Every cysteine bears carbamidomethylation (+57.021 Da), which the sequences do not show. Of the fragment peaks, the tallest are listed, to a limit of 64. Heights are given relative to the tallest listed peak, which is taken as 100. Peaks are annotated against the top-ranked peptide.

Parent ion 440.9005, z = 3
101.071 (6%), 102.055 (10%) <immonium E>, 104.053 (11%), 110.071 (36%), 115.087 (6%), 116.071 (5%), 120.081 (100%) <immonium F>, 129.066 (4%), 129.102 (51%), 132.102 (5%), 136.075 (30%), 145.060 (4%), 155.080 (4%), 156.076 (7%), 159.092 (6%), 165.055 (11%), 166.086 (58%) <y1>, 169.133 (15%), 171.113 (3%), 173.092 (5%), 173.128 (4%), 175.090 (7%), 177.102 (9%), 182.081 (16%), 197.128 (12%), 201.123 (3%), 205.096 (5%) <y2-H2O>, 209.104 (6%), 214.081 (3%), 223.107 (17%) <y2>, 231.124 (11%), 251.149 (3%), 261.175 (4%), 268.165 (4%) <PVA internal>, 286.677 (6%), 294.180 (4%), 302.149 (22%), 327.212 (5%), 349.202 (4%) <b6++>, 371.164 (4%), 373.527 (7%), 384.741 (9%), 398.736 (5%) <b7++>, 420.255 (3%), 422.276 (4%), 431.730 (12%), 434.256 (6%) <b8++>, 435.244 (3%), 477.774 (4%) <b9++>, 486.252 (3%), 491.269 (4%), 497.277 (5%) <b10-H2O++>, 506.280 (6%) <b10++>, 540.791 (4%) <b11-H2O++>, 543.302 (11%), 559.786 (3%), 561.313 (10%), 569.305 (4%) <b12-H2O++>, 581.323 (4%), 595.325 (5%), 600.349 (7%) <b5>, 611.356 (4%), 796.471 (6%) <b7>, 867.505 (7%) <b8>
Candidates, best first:
1. SKREVPVASGSGF - 0.99
Elemental formula: C57H93N17O19; Calculated mass: 1319.6834 Da; Bonds covered: 8 of 12; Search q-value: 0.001; Protein's organism: Homo sapiens; Precursor neutral mass: 1319.680 Da

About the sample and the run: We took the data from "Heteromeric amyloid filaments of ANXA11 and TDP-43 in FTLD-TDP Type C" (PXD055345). The specimen is from Homo sapiens. Experimental condition: material: prefrontal cortex, sarkosyl-insoluble filament extract; clinical group: FTLD-TDP type C; extract: sarkosyl-insoluble, chymotrypsin digest; fraction: 3. Digestion protease: chymotrypsin. Measured on Q Exactive Plus (HCD).